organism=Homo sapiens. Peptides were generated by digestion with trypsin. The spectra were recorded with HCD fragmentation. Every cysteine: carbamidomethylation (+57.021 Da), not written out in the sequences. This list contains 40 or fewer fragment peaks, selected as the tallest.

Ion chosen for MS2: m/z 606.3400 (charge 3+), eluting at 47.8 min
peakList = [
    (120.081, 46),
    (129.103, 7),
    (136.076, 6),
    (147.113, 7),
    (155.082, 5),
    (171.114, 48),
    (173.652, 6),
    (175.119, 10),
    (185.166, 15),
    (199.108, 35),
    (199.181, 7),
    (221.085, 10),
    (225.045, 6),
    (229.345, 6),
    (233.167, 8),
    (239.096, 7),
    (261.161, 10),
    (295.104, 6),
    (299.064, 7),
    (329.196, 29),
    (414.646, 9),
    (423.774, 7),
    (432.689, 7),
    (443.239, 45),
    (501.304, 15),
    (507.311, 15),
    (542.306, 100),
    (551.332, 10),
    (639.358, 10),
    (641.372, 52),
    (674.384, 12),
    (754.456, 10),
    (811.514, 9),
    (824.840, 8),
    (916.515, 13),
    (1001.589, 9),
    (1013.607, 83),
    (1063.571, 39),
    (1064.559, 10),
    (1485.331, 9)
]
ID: TTHPATPPIFLVVNPGR
P(correct): 0.90
Lower-ranked matches: -
Monoisotopic mass: 1815.9996 Da; Matched intensity: 58%; Organism: Homo sapiens; Measured neutral mass: 1815.998 Da
Annotated peaks:
- 120.081: Imm-F
- 155.082: internal-PG
- 171.114: internal-TP-CO
- 175.119: y1
- 199.108: internal-TP
- 233.167: internal-IF-CO
- 261.161: internal-IF
- 329.196: y3
- 443.239: y4
- 542.306: y5
- 641.372: y6
- 754.456: y7
- 1063.571: b10